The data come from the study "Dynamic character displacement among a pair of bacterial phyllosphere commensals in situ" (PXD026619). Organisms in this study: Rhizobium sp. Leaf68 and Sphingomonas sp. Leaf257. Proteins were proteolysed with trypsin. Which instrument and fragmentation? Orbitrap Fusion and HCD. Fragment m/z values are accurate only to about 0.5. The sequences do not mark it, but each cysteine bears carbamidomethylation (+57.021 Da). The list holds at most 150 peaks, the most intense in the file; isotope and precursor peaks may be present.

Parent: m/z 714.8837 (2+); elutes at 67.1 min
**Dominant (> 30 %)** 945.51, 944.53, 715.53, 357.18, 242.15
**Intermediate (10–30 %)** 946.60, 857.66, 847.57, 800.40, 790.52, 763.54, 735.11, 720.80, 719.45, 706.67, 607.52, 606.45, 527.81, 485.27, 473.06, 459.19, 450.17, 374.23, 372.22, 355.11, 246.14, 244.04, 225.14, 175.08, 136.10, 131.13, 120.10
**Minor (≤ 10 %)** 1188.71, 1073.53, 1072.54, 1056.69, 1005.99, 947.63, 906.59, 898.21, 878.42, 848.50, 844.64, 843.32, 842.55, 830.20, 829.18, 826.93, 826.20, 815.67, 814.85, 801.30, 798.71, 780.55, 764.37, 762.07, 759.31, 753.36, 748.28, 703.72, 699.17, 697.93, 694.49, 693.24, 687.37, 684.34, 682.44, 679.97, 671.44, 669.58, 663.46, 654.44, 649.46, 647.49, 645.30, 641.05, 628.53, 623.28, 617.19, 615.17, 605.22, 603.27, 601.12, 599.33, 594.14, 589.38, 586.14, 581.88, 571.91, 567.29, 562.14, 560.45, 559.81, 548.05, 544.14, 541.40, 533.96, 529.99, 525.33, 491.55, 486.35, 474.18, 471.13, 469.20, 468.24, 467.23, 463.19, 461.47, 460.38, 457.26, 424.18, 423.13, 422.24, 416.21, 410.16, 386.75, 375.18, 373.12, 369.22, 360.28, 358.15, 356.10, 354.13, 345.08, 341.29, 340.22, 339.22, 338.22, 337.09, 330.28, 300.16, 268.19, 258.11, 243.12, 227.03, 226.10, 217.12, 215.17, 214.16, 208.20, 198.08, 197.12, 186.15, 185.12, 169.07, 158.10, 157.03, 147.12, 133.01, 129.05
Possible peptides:
1) LQDQPGALFNVAR: 99%
Modified residues: none
Explained intensity: 36%
Bonds covered: 10 of 12
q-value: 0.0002
Residues the ladder does not order: L1-Q2, N10-V11
Peak assignments: imm(F) = 120.10, y1-NH3 = 158.10, y1 = 175.08, a2 = 214.16, b2-NH3 = 225.14, b2 = 242.15, y2 = 246.14, b3-NH3 = 340.22, b3 = 357.18, b3 iso1 = 358.15, a4 = 457.26, y4 = 459.19, b4-H2O = 467.23, b4-NH3 = 468.24, y9²⁺ = 473.06, b4 = 485.27, y5-NH3 = 589.38, y5 = 606.45, y6 = 719.45, y7 = 790.52, y8 = 847.57, y8 iso1 = 848.50, y9 = 944.53, y9 iso1 = 945.51, y10 = 1072.54